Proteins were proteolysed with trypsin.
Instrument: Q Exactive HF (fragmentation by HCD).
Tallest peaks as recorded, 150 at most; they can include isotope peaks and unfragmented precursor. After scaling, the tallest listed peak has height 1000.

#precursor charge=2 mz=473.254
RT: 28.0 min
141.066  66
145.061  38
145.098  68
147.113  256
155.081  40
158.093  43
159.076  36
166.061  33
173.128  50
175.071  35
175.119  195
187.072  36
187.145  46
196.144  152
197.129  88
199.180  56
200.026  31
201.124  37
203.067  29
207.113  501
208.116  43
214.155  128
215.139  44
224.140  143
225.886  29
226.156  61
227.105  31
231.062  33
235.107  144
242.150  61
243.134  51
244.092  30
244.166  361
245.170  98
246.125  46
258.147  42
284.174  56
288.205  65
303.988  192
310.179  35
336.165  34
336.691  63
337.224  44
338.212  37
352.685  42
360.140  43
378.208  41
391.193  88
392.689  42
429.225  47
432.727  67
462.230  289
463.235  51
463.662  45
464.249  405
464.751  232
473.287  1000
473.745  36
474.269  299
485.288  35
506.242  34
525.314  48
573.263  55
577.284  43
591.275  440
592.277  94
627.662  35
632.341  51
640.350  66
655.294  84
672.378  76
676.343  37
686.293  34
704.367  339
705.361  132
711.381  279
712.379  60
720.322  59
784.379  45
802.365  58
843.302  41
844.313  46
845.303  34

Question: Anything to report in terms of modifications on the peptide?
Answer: None.

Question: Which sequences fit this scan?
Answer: QLIEASER
Reliability: 0.98

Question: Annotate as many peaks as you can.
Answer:
* 175.119 = y(1)
* 391.193 = y(3)
* 462.230 = y(4)
* 591.275 = y(5)
* 704.367 = y(6)
* 352.685 = y(6)^2+
* 242.150 = b(2)
* 158.093 = y(1)-NH3
* 573.263 = y(5)-H2O
* 224.140 = b(2)-H2O
* 337.224 = b(3)-H2O
* 338.212 = b(3)-NH3
* 214.155 = a(2)
* 464.249 = precursor-H2O^2+
* 463.235 = y(4) iso1
* 464.751 = precursor-H2O^2+ iso1
* 592.277 = y(5) iso1

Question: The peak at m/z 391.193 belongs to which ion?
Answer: m/z: 391.193 | Ion: y(3) | Description: the last 3 residues (SER), charge 1+

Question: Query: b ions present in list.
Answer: b2.